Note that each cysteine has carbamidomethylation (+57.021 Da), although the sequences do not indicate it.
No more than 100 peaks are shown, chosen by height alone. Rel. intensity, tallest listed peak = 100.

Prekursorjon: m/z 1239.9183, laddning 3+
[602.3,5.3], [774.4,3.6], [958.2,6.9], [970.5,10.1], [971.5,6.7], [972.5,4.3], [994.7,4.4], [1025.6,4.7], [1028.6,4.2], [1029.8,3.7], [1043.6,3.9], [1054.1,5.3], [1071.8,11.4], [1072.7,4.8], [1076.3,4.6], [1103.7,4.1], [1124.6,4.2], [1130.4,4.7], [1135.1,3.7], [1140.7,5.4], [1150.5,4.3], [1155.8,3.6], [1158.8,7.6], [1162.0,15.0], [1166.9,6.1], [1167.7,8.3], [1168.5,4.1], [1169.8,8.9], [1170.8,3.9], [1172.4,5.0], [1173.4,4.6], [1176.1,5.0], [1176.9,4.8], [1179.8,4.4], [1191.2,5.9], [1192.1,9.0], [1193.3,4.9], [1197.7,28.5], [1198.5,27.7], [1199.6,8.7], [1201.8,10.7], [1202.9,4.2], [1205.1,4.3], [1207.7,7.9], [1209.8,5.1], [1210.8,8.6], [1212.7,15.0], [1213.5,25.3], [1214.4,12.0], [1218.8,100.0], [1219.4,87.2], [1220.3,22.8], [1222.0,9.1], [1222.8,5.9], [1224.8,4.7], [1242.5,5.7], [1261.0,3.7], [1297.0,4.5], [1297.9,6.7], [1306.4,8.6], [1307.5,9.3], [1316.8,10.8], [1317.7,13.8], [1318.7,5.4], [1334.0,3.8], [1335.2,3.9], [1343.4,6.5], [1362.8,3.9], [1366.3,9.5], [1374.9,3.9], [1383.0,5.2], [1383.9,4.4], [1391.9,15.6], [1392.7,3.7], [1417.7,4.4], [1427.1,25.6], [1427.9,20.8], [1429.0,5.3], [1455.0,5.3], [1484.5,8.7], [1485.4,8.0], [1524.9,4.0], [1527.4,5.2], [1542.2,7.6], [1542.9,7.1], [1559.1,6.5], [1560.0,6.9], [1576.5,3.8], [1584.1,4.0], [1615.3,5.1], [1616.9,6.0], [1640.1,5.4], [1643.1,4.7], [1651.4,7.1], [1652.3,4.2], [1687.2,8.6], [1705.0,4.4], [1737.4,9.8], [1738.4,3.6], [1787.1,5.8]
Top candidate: AM[+15.9949]QAAM[+15.9949]DDAGIEPKDVQYLNAHGTSTPVGDLNEVK, 0.90
Calculated mass: 3716.7298 Da
Mass error: +0.9 ppm
Share of listed intensity explained: 27%
Bonds covered: 12 of 34
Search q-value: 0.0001
Fragment ions: 1219.4 b12-NH3 | 1427.1 y27++ | 1220.3 b12-NH3 iso1 | 1071.8 y20++ or y10 | 1316.8 y13 | 1201.8 b22++ | 970.5 y9 | 1484.5 y28++ | 1306.4 y24++ | 1167.7 y33+++ | 1158.8 y11 | 958.2 y18++ | 971.5 y9 iso1 | 1140.7 y11-H2O | 602.3 y5 | 1524.9 y15 | 1362.8 y25++ | 774.4 y7

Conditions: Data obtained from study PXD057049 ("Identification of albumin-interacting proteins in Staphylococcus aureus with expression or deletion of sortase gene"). The specimen is from Staphylococcus aureus. Sample details: genotype: wild type; treatment: albumin bait; extract: albumin pull-down. Digestion was done with trypsin. Tandem mass spectra were obtained on LTQ Orbitrap Elite by means of CID fragmentation. Fragment tolerance: 0.5 m/z.